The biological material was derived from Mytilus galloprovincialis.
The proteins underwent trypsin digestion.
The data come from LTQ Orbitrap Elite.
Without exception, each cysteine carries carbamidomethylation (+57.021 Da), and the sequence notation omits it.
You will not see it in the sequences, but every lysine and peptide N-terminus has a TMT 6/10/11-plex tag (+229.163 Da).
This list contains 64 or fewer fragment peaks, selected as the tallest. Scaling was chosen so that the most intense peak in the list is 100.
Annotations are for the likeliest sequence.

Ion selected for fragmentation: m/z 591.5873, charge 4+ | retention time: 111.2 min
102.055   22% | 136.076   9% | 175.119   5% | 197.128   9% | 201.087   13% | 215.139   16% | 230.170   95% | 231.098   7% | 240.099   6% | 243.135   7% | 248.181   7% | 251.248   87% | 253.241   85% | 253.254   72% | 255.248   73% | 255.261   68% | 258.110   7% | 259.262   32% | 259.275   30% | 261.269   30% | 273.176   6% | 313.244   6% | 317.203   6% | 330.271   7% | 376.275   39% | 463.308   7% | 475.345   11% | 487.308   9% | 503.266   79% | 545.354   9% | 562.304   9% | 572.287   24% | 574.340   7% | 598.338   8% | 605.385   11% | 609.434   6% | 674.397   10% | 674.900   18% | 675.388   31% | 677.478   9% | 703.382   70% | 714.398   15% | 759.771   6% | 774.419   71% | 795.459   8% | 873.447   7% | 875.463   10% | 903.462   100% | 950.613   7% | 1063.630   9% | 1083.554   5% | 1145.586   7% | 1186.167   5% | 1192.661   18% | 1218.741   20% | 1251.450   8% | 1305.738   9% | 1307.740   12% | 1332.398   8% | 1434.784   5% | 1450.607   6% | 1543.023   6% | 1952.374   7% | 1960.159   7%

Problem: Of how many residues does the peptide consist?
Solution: 15 residues.

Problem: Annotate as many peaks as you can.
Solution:
* 376.28 = y1+
* 475.35 = y2+
* 545.35 = y5++
* 1218.74 = y6+
* 674.40 = y7++
* 795.46 = y9++
* 317.20 = b1+
* 503.27 = b3+
* 703.38 = b5+
* 774.42 = b6+
* 903.46 = b7+
* 1145.59 = b9+
* 572.29 = b4-H2O+
* 675.39 = a5+
* 875.46 = a7+
* 102.06 = immonium E
* 230.17 = tag ion

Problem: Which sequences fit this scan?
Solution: {"SADSLAEIEEQEKVK": 0.99}

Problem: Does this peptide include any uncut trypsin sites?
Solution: After K13; 1 in total.

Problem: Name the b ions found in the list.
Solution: b1, b3, b5, b6, b7 and b9.